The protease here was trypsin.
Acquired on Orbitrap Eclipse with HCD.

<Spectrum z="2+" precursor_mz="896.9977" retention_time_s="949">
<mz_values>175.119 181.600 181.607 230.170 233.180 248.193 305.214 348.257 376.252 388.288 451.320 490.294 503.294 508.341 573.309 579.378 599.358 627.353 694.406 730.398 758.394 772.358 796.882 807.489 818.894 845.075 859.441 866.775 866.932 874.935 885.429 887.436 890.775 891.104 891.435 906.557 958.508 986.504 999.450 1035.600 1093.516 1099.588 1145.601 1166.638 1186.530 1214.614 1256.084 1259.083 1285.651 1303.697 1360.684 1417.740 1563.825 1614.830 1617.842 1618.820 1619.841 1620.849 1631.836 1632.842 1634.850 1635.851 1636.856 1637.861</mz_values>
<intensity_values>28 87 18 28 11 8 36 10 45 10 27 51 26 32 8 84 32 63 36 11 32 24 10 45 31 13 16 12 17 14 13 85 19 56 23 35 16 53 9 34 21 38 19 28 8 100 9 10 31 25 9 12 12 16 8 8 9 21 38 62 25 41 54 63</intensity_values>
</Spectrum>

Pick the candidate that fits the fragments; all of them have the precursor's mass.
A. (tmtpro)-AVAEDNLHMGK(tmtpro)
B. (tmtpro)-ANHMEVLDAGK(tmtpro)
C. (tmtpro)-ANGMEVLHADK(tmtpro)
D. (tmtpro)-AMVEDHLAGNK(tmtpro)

B = (tmtpro)-ANHMEVLDAGK(tmtpro). Matched b and y ions per candidate: 5 for A, 19 for B, 5 for C and 3 for D.

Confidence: 0.99
Interpreted peaks:
  1214.614 b8
  887.436 b5
  579.378 y3
  627.353 b3
  986.504 b6
  490.294 b2
  376.252 b1
  807.489 y5
  1099.588 b7
  694.406 y4
  305.214 whole tag
  906.557 y6
  1035.600 y7
  599.358 a3
  508.341 y2
  758.394 b4
  1285.651 b9
  1166.638 y8
  451.320 y1
  1303.697 y9
  958.508 a6
  859.441 a5
  1417.740 y10
  730.398 a4
  348.257 a1